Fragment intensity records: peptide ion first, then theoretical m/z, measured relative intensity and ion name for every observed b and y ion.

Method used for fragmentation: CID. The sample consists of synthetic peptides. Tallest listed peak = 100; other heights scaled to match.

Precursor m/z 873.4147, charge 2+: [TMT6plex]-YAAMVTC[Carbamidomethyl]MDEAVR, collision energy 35
274.187 3 y(2)
345.224 19 y(3)
393.234 49 b(1)
440.686 2 y(7)++
464.271 53 b(2)
474.267 100 y(4)
491.210 2 y(8)++
535.308 68 b(3)
540.744 3 y(9)++
589.294 10 y(5)
641.783 2 y(11)++
666.348 88 b(4)
677.302 1 y(12)++
720.334 10 y(6)
765.417 94 b(5)
866.464 6 b(6)
880.365 10 y(7)
981.413 75 y(8)
1026.495 17 b(7)
1080.481 60 y(9)
1157.536 14 b(8)
1211.522 56 y(10)
1272.562 91 b(9)
1282.559 56 y(11)
1353.596 67 y(12)
1401.605 22 b(10)
1472.642 12 b(11)
1571.711 26 b(12)

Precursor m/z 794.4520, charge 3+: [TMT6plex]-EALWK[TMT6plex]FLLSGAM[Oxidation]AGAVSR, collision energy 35
543.334 29 b(3)
617.373 29 b(6)++
673.915 100 b(7)++
730.458 71 b(8)++
835.409 14 y(9)
838.003 14 b(11)++
922.441 29 y(10)
1012.072 14 y(17)++
1035.525 14 y(11)

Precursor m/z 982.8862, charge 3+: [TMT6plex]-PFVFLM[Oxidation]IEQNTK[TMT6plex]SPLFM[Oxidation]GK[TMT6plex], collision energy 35
376.276 2 y(1)
573.360 1 b(3)
720.428 1 b(4)
833.512 1 b(5)
862.992 1 y(11)++
927.513 2 y(12)++
937.538 3 y(6)
962.044 100 b(12)++
1005.560 1 b(13)++
1024.570 1 y(7)
1110.629 1 b(15)++
1187.649 2 y(16)++
1222.674 1 b(8)

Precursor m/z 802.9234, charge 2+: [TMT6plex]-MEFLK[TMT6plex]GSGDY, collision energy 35
361.211 3 b(1)
490.253 7 b(2)
554.335 13 b(5)++
558.300 1 y(8)++
582.846 4 b(6)++
626.362 7 b(7)++
637.322 5 b(3)
654.873 7 b(8)++
712.386 100 b(9)++
750.406 5 b(4)
855.441 5 y(6)
968.525 4 y(7)
1107.664 2 b(5)
1115.593 8 y(8)
1244.636 9 y(9)

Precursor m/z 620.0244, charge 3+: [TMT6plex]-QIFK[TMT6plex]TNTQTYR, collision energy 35
175.119 3 y(1)
338.182 6 y(2)
358.229 38 b(1)
439.230 5 y(3)
471.313 26 b(2)
488.323 29 b(4)++
538.847 14 b(5)++
567.289 7 y(4)
595.869 25 b(6)++
646.392 20 b(7)++
668.336 11 y(5)
694.380 55 y(9)++
710.422 43 b(8)++
750.922 100 y(10)++
760.945 42 b(9)++
782.379 11 y(6)
842.477 91 b(10)++
883.427 17 y(7)
975.639 1 b(4)
1190.730 1 b(6)
1240.685 2 y(8)
1387.753 1 y(9)
1500.837 1 y(10)

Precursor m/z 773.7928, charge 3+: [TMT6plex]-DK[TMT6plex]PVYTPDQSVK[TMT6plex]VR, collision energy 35
274.187 3 y(2)
345.197 24 b(1)
351.731 9 b(2)++
400.258 6 b(3)++
409.276 3 y(5)++
449.792 26 b(4)++
473.306 100 y(6)++
530.819 6 y(7)++
531.323 47 b(5)++
579.346 29 y(8)++
581.847 47 b(6)++
629.869 18 y(9)++
631.445 9 y(3)
687.887 56 b(8)++
702.455 24 b(2)
711.401 15 y(10)++
730.514 9 y(4)
751.916 9 b(9)++
795.432 6 b(10)++
799.508 3 b(3)
809.462 32 y(12)++
817.546 12 y(5)
898.576 12 b(4)
945.604 41 y(6)
988.091 74 y(13)++
1023.596 24 b(12)++
1060.631 12 y(7)
1061.640 21 b(5)
1073.130 41 b(13)++
1157.684 56 y(8)
1162.687 15 b(6)
1258.732 12 y(9)
1259.740 6 b(7)
1374.767 50 b(8)
1421.795 6 y(10)
1617.916 6 y(12)

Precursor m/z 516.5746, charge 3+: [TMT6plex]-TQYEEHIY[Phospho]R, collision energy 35
175.119 19 y(1)
331.218 8 b(1)
334.649 98 y(4)++
399.171 38 y(5)++
418.149 100 y(2)
459.276 42 b(2)
463.692 15 y(6)++
509.246 67 b(6)++
531.233 100 y(3)
545.224 10 y(7)++
565.788 18 b(7)++
609.253 4 y(8)++
622.340 47 b(3)
668.292 44 y(4)
687.302 34 b(8)++
751.382 91 b(4)
797.334 7 y(5)
880.425 73 b(5)
926.377 2 y(6)
1017.484 5 b(6)
1089.440 1 y(7)

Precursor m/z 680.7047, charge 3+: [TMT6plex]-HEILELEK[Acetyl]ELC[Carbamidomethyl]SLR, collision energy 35
288.203 8 y(2)
305.182 1 b(3)++
361.724 3 b(4)++
375.235 44 y(3)
426.245 25 b(5)++
474.253 8 y(7)++
482.787 17 b(6)++
496.272 2 b(2)
535.266 66 y(4)
538.774 4 y(8)++
547.308 29 b(7)++
595.316 11 y(9)++
609.356 6 b(3)
632.361 72 b(8)++
648.350 27 y(5)
659.837 3 y(10)++
696.882 93 b(9)++
716.379 1 y(11)++
722.440 5 b(4)
753.424 100 b(10)++
777.392 34 y(6)
833.440 85 b(11)++
851.482 13 b(5)
876.956 24 b(12)++
933.498 23 b(13)++
947.498 16 y(7)
964.567 7 b(6)
1076.541 9 y(8)
1093.609 5 b(7)
1189.625 2 y(9)
1263.715 1 b(8)

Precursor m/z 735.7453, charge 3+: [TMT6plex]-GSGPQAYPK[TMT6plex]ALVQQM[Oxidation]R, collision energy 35
658.390 100 y(9)++
708.406 100 b(10)++
814.482 50 b(12)++
890.457 50 b(7)

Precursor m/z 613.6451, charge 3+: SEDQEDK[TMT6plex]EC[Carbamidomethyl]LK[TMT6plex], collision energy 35
188.642 3 y(1)++
217.082 9 b(2)
245.184 3 y(2)++
325.199 9 y(3)++
332.109 9 b(3)
376.276 100 y(1)
389.720 3 y(4)++
460.167 15 b(4)
489.360 92 y(2)
531.251 27 b(7)++
568.349 47 y(5)++
589.210 22 b(5)
595.772 65 b(8)++
625.863 80 y(6)++
649.390 96 y(3)
675.788 51 b(9)++
690.384 74 y(7)++
704.237 12 b(6)
732.330 46 b(10)++
754.413 34 y(8)++
778.433 52 y(4)
811.927 83 y(9)++
1061.495 8 b(7)
1190.537 4 b(8)

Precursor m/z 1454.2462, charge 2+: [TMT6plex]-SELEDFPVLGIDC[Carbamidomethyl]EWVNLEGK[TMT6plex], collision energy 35
433.297 6 y(2)
446.245 8 b(2)
559.329 7 b(3)
562.340 5 y(3)
675.424 5 y(4)
688.371 13 b(4)
789.467 17 y(5)
803.398 100 b(5)
888.535 8 y(6)
950.467 45 b(6)
1047.520 10 b(7)
1074.615 15 y(7)
1146.588 24 b(8)
1203.657 3 y(8)
1231.627 3 y(19)++
1259.672 22 b(9)
1316.694 10 b(10)
1363.688 34 y(9)
1429.778 7 b(11)
1478.715 16 y(10)
1544.805 20 b(12)
1591.799 7 y(11)
1648.820 35 y(12)
1761.904 19 y(13)
1833.878 5 b(14)
1860.973 4 y(14)
1958.026 34 y(15)